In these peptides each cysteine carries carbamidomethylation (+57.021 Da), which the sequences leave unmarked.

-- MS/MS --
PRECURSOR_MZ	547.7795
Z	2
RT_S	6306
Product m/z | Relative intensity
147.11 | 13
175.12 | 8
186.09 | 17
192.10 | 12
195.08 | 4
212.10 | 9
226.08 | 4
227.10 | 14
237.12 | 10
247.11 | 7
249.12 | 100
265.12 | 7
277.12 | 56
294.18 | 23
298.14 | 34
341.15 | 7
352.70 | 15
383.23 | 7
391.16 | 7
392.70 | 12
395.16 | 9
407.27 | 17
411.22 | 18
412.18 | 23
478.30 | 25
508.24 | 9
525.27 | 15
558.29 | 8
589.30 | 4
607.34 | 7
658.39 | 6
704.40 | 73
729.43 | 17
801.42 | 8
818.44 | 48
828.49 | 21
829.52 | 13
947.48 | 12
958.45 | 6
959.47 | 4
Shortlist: {"FENPEALFK": 0.99}
Mods: none
Monoisotopic mass: 1093.5444 Da
Precursor mass error: +0.0 ppm
Share of listed intensity explained: 73%
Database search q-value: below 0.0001
Neutral mass: 1093.544 Da
Order not fixed by the main ion series: none
What each peak is:
a2 249.12
y6 704.40
b2 277.12
y7 818.44
int. PEA 298.14
y4 478.30
y2 294.18
int. NPEA 412.18
int. PEAL 411.22
y3 407.27
y6++ 352.70
int. PE 227.10
y1 147.11
y8 947.48
int. NP 212.10
y7-NH3 801.42
int. PEALF 558.29
y5 607.34
int. ENP 341.15
b3 391.16

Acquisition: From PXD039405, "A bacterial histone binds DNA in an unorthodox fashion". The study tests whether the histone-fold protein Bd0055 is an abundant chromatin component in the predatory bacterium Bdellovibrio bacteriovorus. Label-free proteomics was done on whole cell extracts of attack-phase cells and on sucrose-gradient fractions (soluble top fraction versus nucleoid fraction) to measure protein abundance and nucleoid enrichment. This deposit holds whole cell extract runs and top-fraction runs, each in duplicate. The sample: organism: Bdellovibrio bacteriovorus; material: cells; extract: whole cell extract; method: Q Exactive, HCD, 120 min gradient. The sample was digested using trypsin. For these spectra the fragmentation method was HCD.